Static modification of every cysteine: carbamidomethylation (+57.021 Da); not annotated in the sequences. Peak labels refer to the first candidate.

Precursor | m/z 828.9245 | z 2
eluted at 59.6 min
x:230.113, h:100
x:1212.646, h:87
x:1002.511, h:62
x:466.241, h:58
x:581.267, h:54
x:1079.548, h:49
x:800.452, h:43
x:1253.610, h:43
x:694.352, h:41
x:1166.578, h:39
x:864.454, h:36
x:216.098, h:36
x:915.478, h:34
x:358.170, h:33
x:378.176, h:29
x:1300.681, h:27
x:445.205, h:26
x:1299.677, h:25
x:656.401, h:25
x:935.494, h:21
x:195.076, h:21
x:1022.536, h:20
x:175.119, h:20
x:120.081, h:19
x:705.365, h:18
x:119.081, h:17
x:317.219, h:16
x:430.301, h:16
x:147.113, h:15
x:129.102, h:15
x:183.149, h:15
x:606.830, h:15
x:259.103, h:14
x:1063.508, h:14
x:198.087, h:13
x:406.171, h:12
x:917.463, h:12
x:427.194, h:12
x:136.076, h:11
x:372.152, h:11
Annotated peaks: 147.113 = y1, 317.219 = y3, 430.301 = y4, 656.401 = y6, 800.452 = y8, 915.478 = y9, 1002.511 = y10, 1212.646 = y12, 606.830 = y12++, 1299.677 = y13, 230.113 = b2, 358.170 = b3, 445.205 = b4, 129.102 = y1-H2O, 705.365 = y14-H2O++, 427.194 = b4-H2O, 198.087 = int QS-H2O, 216.098 = int QS, 1300.681 = y13 M+1
Best hit: TQQSPISN[Deamidated]GSPELGIK (near certain, 99%)
Modifications: deamidation on N8
Chemical formula: C70H117N19O27
Theoretical neutral mass: 1655.8366 Da
Mass error: -1.3 ppm
Share of listed intensity explained: 53%
Bond coverage: 10 of 15
Species: Homo sapiens

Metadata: In terms of species, the sample is from Homo sapiens. Recorded for this sample: strain: SNU175. Digestion: trypsin. Dissociation method: HCD.